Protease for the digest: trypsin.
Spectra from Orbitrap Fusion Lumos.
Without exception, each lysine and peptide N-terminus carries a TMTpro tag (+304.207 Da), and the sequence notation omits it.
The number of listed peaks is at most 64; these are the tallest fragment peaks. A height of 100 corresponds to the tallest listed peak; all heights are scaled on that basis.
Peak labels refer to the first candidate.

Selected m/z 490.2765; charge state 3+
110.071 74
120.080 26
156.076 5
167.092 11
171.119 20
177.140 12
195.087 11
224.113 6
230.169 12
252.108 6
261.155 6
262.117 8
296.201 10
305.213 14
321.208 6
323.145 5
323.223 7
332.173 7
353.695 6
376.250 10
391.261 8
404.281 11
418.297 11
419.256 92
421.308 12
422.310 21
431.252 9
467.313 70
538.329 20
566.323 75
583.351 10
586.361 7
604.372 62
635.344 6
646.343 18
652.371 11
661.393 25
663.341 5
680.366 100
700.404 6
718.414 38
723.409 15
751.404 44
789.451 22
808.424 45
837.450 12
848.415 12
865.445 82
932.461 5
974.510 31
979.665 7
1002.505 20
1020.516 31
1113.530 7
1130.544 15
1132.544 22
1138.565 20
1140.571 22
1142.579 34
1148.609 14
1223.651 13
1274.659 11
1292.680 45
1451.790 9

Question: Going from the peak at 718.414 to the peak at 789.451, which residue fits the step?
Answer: The spacing comes out at 71.037. That corresponds to alanine (A), residue mass 71.037.

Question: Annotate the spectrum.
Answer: y2 +H(+15.99)K 604.372; y3 +G 661.393; y4 +G 718.414; y5 +A 789.451; b1 +N 419.256; b2 +F 566.323; b3 +N 680.366; b4 +A 751.404; b5 +G 808.424; b6 +G 865.445; y2-H2O 586.361; y4-H2O 700.404; b3-NH3 663.341; b6-NH3 848.415; a1 391.261; a2 538.329; a3 652.371; a4 723.409; a6 837.450; int(FN) 262.117; Imm-H 110.071; Imm-F 120.080; cleaved tag 305.213

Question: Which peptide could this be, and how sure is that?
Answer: NFNAGGH(+15.99)K
Reliability: 90%
Other possibilities: n/a

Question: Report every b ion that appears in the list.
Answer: b1, b2, b3, b4, b5 and b6.

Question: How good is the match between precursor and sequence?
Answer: The m/z calculates to 490.2766, so the error is -0.2 ppm.